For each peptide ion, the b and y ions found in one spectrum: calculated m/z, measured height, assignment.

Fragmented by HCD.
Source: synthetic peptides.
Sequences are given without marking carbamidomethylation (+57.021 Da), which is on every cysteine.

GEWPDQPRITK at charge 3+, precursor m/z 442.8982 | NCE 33
147.113	18	y(1)
187.071	22	b(2)
248.160	6	y(2)
307.703	2	y(5)(2+)
361.245	1	y(3)
371.732	9	y(6)(2+)
373.151	1	b(3)
429.246	8	y(7)(2+)
477.772	100	y(8)(2+)
517.346	3	y(4)
570.812	8	y(9)(2+)
614.398	68	y(5)
742.457	43	y(6)
857.484	51	y(7)
954.537	29	y(8)

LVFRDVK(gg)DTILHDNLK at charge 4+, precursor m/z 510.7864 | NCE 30
147.113	8	y(1)
213.160	11	b(2)
260.197	1	y(2)
313.666	6	y(5)(2+)
370.208	6	y(6)(2+)
374.240	4	y(3)
426.751	2	y(7)(2+)
470.596	1	y(11)(3+)
477.274	8	y(8)(2+)
489.267	7	y(4)
534.788	6	y(9)(2+)
544.298	2	b(8)(2+)
560.972	2	y(13)(3+)
594.822	2	b(9)(2+)
609.995	100	y(14)(3+)
626.326	20	y(5)
631.356	7	b(5)
643.018	46	y(15)(3+)
655.857	3	y(10)(2+)
705.391	1	y(11)(2+)
730.425	1	b(6)
739.410	20	y(6)
762.904	1	y(12)(2+)
852.494	3	y(7)
890.971	2	b(14)(2+)
953.541	2	y(8)
1068.568	2	y(9)

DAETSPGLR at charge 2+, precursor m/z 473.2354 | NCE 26
175.119	4	y(1)
187.071	55	b(2)
221.642	14	y(4)(2+)
265.158	4	y(5)(2+)
288.203	1	y(2)
316.114	21	b(3)
345.224	6	y(3)
380.203	2	y(7)(2+)
417.162	8	b(4)
442.277	65	y(4)
504.194	2	b(5)
529.309	52	y(5)
630.357	100	y(6)
759.400	51	y(7)